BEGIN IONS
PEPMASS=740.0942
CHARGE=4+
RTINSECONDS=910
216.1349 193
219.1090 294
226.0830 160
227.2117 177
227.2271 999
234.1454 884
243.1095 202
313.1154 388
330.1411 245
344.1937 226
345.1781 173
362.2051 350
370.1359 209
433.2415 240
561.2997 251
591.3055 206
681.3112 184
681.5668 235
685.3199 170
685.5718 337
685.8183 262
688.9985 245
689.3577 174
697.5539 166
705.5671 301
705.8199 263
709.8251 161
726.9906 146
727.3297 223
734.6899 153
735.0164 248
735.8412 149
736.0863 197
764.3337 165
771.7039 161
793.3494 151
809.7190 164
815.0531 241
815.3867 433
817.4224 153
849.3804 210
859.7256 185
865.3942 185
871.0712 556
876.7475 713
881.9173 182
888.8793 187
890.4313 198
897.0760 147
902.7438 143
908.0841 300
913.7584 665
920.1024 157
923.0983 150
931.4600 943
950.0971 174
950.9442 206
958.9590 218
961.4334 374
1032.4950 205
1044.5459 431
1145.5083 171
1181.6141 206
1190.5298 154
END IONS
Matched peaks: 234.15: y2 +SK, 362.21: y3 +Q, 433.24: y4 +A, 561.30: y5 +Q, 689.36: y6 +Q, 817.42: y7 +Q, 931.46: y8 +N, 1044.55: y9 +L, 1181.61: y10 +H, 591.31: y10 2+, 890.43: y15 2+, 958.96: y16 2+ +H, 1032.50: y17 2+ +F, 815.05: y20 3+ +NQH, 876.75: y22 3+ +GQ, 330.14: b3 +SNQ, 888.88: b15 2+, 216.13: y2-H2O, 344.19: y3-H2O, 881.92: y15-NH3 2+, 313.12: b3-NH3, 370.14: b4-NH3, 1190.53: b20-NH3 2+, 735.84: precursor-NH3 4+, 243.11: int. NQ, 736.09: precursor-NH3 4+ isotope, 815.39: y20 3+ isotope
Peptide: SNQGQNQHFHNQNQNHLNQQQAQSK, probability 99%
Molecular formula: C119H181N47O43 | Monoisotopic mass: 2956.3421 Da | Bond coverage: 14 of 24 | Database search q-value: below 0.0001 | From protein: Eukaryotic translation initiation factor 4 gamma 2 (eif4g2b, A0A8M1N4J3) | Protein's organism: Danio rerio | Measured neutral mass: 2956.348 Da

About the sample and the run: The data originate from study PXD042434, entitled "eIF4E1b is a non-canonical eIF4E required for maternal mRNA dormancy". Organism(s): Danio rerio. The protein sample was treated with trypsin for digestion. Fragmentation type: HCD.